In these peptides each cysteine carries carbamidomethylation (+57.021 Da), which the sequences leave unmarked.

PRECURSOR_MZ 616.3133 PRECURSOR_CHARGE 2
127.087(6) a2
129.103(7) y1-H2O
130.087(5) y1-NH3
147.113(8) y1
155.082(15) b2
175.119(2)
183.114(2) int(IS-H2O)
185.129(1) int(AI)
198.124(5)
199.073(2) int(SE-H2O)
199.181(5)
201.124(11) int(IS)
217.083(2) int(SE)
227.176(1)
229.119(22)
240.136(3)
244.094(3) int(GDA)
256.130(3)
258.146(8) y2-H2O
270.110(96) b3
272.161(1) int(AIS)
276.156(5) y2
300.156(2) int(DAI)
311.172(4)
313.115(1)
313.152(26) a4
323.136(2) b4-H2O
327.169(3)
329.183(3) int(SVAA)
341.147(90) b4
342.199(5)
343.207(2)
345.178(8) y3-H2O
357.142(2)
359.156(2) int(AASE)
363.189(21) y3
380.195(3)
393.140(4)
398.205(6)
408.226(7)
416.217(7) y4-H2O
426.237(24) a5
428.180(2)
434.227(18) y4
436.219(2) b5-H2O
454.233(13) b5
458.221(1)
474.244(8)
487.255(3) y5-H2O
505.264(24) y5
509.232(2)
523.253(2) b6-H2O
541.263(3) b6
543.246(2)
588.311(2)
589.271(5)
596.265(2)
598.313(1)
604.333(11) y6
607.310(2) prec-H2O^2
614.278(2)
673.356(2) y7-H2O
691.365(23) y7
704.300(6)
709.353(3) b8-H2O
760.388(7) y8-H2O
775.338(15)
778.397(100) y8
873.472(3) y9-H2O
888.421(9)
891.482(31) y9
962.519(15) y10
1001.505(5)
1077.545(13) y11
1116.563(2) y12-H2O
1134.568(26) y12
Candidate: PGDAISSVAASEK
Chance of being right: 0.99
Alternatives: none
Formula: C51H86N14O21
Theoretical neutral mass: 1230.6092 Da
Explained intensity: 82%
From protein: Peptidylprolyl isomerase domain and WD repeat-containing protein 1 (PPWD1, Q96BP3)
Species: Homo sapiens
Stretches of unproven order: none

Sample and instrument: The sample analysed here came from Homo sapiens. The spectra were recorded with HCD fragmentation.